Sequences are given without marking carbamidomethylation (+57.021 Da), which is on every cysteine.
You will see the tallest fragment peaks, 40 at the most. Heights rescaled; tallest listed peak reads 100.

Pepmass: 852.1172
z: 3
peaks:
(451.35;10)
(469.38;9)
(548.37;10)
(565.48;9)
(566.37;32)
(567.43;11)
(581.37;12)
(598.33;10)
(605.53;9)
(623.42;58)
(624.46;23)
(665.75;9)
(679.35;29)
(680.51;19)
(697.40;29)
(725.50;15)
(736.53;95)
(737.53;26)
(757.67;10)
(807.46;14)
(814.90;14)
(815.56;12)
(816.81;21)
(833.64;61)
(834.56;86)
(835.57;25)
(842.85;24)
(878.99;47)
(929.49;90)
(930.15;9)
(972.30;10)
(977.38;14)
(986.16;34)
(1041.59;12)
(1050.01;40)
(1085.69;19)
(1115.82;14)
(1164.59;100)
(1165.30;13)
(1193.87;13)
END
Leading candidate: IISAAQITGANAIHPGYGFLSESTK[Label:13C(6)15N(2)] [almost certain]
Modifications: a heavy SILAC label on K25; Chemical formula: C108[13C]6H180N28[15N]2O36; Calculated monoisotopic mass: 2553.3319 Da; Precursor mass error: -0.8 ppm; Share of listed intensity explained: 41%; Backbone bonds with an ion: 8 of 24; Residues whose order the peaks leave open: S3-A4, G9-A10, N11-I13, H14-K25
Peaks accounted for:
566.37  b6-H2O
567.43  b6-H2O 13C
665.75  y12++
679.35  b7-H2O
697.40  b7
814.90  y15++
878.99  y17++
929.49  y18++
986.16  y19++
1050.01  y20++
1085.69  y21++
1164.59  y23++

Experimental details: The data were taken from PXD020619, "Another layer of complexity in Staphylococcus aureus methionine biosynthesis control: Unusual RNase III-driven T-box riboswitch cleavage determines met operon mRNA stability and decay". The sample was taken from Staphylococcus aureus subsp. aureus str. Newman. Sample details: strain: Newman; material: cells; medium: chemically defined medium without methionine; treatment: methionine addition after methionine deprivation; dose: 10 mM methionine. The proteins underwent trypsin digestion. Low-resolution MS/MS; allow 0.5 m/z on fragment masses.